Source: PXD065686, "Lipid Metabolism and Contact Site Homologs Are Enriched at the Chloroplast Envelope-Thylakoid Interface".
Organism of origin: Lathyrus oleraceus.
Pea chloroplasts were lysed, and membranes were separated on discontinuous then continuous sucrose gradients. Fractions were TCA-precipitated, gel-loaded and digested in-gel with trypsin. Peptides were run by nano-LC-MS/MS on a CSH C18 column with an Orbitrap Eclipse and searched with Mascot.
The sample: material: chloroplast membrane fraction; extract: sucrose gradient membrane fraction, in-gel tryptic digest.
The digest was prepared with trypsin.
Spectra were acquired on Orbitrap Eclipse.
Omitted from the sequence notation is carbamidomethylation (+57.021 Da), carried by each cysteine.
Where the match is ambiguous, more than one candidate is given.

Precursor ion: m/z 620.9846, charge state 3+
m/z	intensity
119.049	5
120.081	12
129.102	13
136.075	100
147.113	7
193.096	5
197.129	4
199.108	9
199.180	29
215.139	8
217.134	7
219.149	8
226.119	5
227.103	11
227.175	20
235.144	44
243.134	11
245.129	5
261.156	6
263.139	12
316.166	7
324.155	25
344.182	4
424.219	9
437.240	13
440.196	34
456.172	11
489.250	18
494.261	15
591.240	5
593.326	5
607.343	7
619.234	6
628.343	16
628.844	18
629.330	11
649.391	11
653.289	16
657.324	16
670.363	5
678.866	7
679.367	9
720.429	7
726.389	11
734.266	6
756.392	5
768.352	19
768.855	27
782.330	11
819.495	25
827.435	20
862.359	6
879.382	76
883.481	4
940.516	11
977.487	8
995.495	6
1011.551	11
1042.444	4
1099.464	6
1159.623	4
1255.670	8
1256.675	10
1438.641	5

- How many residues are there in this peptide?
  The peptide has 16 residues.

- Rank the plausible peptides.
  IIVPPELGYPENDYNK [99%]

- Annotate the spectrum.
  [(147.113, "y1"), (261.156, "y2"), (424.219, "y3"), (653.289, "y5"), (782.330, "y6"), (879.382, "y7"), (440.196, "y7^2+"), (1042.444, "y8"), (1099.464, "y9"), (1438.641, "y12"), (768.352, "y13^2+"), (227.175, "b2"), (649.391, "b6"), (819.495, "b8"), (129.102, "y1-18"), (862.359, "y7-17"), (199.180, "a2"), (197.129, "internal VP"), (199.108, "internal PE-28"), (215.139, "internal EL-28"), (227.103, "internal PE"), (243.134, "internal EL"), (324.155, "internal PPE"), (437.240, "internal PPEL"), (456.172, "internal PEND"), (494.261, "internal PPELG"), (619.234, "internal PENDY"), (657.324, "internal PPELGY"), (136.075, "immonium Y"), (768.855, "y13^2+ isotope")]
Probable second peptide in the scan: YVLETPFALTGSHNLAK (3+), giving b2 263.139, y7 726.389, y8 827.435, y9 940.516, y10 1011.551, y12 1255.670